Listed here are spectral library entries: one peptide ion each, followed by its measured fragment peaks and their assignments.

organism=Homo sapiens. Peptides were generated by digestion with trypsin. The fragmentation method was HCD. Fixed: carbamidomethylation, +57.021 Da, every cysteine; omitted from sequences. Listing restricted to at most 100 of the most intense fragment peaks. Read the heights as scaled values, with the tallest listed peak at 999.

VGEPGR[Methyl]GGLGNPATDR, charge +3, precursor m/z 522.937
129.102:39 a2
136.076:18
141.102:10 internal-PA-28
157.097:142 b2
159.076:26 internal-GE-28
169.097:20 internal-PA
175.119:101 y1
187.072:65 internal-GE
258.144:22 a3
272.171:48
280.145:170 y5^2
286.139:58 b3
320.140:35
339.688:39
362.198:23
391.194:77 y3
405.234:24
422.216:18 y8^2
427.892:32 y13^3
462.230:92 y4
479.918:24
496.254:19 b11-17^2
504.764:18 b11^2
542.259:11 y5-17
550.274:19
552.323:11 internal-PGR[Methyl]GGL
558.797:25
559.283:357 y5
575.304:17
587.310:27
587.808:29
592.810:21 y12^2
593.308:25 b6-17
609.347:32
619.321:20
625.816:10
632.334:32 y13-18^2
632.822:98 y13-17^2
641.336:999 y13^2
668.840:32
670.849:27
671.352:36
673.329:29 y6
696.854:10
697.349:33 y14-17^2
705.857:142 y14^2
719.377:10
720.382:17
723.389:72
725.367:30 y15-18^2
725.856:78 y15-17^2
730.346:58 y7
734.367:736 y15^2
741.319:10
823.401:20
834.419:10
837.462:20 b9
894.476:31 b10
909.450:26
957.473:23 y10
980.526:18 a11
1008.517:84 b11
1107.549:26
1293.622:18
Estimated probability: 99%

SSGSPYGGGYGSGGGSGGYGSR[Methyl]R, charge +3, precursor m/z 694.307
145.060:27 internal-SG
147.076:42 a2
157.061:23 b2-18
175.071:86 b2
175.119:21 y1
185.091:12 internal-SP
199.070:14
204.086:18
214.082:87 b3-18
232.093:49 b3
233.129:117 internal-PY-28
261.123:47 internal-PY
273.118:18
274.103:42
283.101:16
291.130:29 a4
301.114:59 b4-18
318.144:19 internal-PYG
319.124:72 b4
398.166:12 b5-18
416.175:14 b5
512.746:16 y11^2
556.263:30 y12^2
561.228:16 b6-18
567.255:11
579.239:16 b6
582.597:12
584.775:64 y13^2
588.267:253
588.602:356
611.271:19
611.612:25
617.275:28 y20^3
617.613:47 y20^3 iso1
618.256:12 b7-18
630.281:24
630.614:37
659.300:14
666.309:38 y14^2
666.921:10
680.006:15
688.294:18 p-18^3
688.645:26
688.965:20
690.290:20
690.542:12
723.329:142 y16^2
723.831:143 y16^2 iso1
743.327:28 y17-17^2
751.839:572 y17^2
824.861:19 y18-17^2
833.370:277 y18^2
838.362:16
866.885:12
872.897:19 y19-18^2
873.389:64 y19-17^2
881.898:723 y19^2
882.398:999 y19^2 iso1
916.905:12 y20-17^2
925.412:45 y20^2
945.422:15
953.925:113 y21^2
954.425:145 y21^2 iso1
1101.952:12
Estimated probability: 98%